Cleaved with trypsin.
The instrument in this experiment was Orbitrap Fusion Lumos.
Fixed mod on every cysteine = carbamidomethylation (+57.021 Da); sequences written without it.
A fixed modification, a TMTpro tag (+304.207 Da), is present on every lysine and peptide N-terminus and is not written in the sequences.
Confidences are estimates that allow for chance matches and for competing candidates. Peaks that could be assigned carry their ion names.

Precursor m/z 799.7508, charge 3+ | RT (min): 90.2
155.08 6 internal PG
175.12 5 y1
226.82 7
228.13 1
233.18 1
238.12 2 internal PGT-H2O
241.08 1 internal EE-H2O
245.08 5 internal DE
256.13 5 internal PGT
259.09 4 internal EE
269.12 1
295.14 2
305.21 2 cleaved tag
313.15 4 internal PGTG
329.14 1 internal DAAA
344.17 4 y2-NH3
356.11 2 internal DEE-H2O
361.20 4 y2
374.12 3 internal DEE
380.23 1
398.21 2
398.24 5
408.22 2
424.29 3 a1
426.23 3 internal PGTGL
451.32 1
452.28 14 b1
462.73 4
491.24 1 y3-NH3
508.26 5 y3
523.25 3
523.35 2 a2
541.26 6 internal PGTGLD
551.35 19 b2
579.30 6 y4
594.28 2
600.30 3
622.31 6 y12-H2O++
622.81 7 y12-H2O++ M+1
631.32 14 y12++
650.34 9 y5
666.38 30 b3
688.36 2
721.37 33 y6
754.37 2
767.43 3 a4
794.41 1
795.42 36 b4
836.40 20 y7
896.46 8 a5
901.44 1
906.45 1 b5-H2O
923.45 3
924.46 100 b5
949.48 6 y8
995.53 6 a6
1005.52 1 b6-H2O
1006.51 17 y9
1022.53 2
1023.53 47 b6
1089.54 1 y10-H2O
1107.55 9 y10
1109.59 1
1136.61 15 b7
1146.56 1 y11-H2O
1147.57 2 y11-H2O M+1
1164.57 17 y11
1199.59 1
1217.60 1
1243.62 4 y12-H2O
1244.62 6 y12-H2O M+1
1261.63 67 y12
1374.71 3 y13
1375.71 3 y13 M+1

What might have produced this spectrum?
#1 FVDEEVLPGTGLDAAAFWR (0.99)

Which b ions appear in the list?
b1, b2, b3, b4, b5, b6 and b7.